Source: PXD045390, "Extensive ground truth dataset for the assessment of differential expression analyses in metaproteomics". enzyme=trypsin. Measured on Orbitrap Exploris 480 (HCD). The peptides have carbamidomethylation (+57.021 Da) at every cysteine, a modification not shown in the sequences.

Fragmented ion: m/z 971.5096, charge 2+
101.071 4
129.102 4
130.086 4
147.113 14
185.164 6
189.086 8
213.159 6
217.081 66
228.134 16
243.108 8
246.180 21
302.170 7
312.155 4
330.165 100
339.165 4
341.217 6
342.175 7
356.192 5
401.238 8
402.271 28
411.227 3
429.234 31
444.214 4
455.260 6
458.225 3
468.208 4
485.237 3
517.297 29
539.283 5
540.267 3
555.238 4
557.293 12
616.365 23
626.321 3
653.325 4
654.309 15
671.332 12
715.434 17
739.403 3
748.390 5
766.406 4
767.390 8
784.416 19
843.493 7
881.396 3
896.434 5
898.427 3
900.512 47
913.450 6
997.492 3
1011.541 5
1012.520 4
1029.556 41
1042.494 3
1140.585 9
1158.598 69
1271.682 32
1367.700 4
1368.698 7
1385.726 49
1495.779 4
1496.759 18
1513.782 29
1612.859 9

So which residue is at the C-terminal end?
That is lysine (K).

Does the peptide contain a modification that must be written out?
No modification to report.

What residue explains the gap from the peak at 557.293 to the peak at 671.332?
The step is 114.039; asparagine (N) has residue mass 114.043 and matches it.

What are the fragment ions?
- y(1) +K, 147.11
- y(2) +V, 246.18
- y(4) +GV, 402.27
- y(5) +D, 517.30
- y(6) +V, 616.37
- y(7) +V, 715.43
- y(8) +Q, 843.49
- y(9) +G, 900.51
- y(10) +E, 1029.56
- y(11) +E, 1158.60
- y(12) +L, 1271.68
- y(13) +N, 1385.73
- y(14) +Q, 1513.78
- y(15) +V, 1612.86
- b(2) +SE, 217.08
- b(3) +I, 330.17
- b(4) +V, 429.23
- b(5) +Q, 557.29
- b(6) +N, 671.33
- b(7) +L, 784.42
- b(9) +EE, 1042.49
- y(1)-H2O, 129.10
- y(1)-NH3, 130.09
- y(10)-H2O, 1011.54
- y(10)-NH3, 1012.52
- y(11)-H2O, 1140.59
- y(13)-NH3, 1368.70
- y(14)-H2O, 1495.78
- y(14)-NH3, 1496.76
- y(14)-H2O^2+, 748.39
- b(3)-H2O, 312.16
- b(4)-H2O, 411.23
- b(5)-H2O, 539.28
- b(5)-NH3, 540.27
- b(6)-H2O, 653.33
- b(6)-NH3, 654.31
- b(7)-H2O, 766.41
- b(7)-NH3, 767.39
- b(8)-NH3, 896.43
- a(2), 189.09
- a(3), 302.17
- a(4), 401.24
- int. IV-CO, 185.16
- int. IV, 213.16
- int. VQ, 228.13
- int. QN, 243.11
- int. IVQ, 341.22
- int. VQN, 342.18
- int. QNL, 356.19
- int. IVQN, 455.26
- int. QNLE, 485.24
- imm Q, 101.07

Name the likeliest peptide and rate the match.
SEIVQNLEEGQVVDGVVK (99%)

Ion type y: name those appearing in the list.
y1, y2, y4, y5, y6, y7, y8, y9, y10, y11, y12, y13, y14 and y15.

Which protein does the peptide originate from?
30S ribosomal protein S1 (rpsA, Q1MN58, Rhizobium johnstonii), residues 189 to 206; it is shared, with other genes numbering 2.